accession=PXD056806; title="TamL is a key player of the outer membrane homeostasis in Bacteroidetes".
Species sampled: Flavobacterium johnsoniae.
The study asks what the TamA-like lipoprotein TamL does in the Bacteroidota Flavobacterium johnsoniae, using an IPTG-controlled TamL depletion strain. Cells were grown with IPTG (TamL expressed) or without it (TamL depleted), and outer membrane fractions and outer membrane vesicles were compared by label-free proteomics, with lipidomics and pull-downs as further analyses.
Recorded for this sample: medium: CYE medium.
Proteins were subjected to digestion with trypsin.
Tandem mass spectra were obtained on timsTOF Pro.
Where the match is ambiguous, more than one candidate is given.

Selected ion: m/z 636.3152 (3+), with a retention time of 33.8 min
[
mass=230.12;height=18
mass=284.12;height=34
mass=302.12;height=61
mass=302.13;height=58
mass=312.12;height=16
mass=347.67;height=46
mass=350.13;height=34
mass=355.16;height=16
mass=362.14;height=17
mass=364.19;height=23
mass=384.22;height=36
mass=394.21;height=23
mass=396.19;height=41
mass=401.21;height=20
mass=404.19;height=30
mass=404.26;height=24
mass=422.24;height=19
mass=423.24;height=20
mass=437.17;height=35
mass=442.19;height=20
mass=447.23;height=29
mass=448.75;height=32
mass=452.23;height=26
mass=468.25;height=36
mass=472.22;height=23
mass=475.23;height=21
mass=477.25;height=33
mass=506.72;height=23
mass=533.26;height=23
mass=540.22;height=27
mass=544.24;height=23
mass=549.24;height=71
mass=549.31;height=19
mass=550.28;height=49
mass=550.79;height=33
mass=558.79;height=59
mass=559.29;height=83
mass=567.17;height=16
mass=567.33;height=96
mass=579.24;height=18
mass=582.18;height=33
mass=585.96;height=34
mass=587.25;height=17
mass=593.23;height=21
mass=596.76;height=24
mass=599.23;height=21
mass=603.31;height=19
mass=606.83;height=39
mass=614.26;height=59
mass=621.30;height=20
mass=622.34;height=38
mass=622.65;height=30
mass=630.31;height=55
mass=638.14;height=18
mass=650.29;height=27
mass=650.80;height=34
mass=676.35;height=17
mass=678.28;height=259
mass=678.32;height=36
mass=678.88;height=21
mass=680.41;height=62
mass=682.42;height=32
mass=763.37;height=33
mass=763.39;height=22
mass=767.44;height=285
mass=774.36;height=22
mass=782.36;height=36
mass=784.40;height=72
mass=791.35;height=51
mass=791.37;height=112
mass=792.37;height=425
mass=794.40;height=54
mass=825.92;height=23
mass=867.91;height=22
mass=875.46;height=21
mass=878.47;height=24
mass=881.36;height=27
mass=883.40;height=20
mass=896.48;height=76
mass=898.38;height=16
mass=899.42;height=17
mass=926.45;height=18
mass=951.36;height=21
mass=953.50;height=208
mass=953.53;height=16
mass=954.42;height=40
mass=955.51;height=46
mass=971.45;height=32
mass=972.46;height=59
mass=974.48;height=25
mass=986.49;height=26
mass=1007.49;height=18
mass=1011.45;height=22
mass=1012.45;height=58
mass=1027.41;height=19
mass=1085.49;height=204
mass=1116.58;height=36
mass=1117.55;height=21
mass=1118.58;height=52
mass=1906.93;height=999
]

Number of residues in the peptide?
Residue count: 16.

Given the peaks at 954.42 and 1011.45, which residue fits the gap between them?
Gap: 57.03 | Match: glycine (G) | Residue mass: 57.02

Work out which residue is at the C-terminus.
R, that is, arginine.

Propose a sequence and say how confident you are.
1. YRGGDEIYGESIYTKR [very strong, 99%]

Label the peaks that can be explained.
384.22 -> y6²⁺, 396.19 -> b7²⁺, 404.26 -> y3, 437.17 -> YGES internal, 448.75 -> y7²⁺, 468.25 -> y8-H2O²⁺, 477.25 -> y8²⁺, 549.24 -> b5, 549.31 -> y4-H2O, 550.28 -> y9-NH3²⁺, 558.79 -> y9²⁺, 567.33 -> y4, 614.26 -> b11²⁺, 630.31 -> parent-H2O³⁺, 678.28 -> b6, 680.41 -> y5, 763.37 -> a7, 767.44 -> y6, 791.37 -> b7, 794.40 -> y14²⁺, 878.47 -> y7-H2O, 896.48 -> y7, 953.50 -> y8, 954.42 -> b8, 1011.45 -> b9, 1116.58 -> y9, 1906.93 -> parent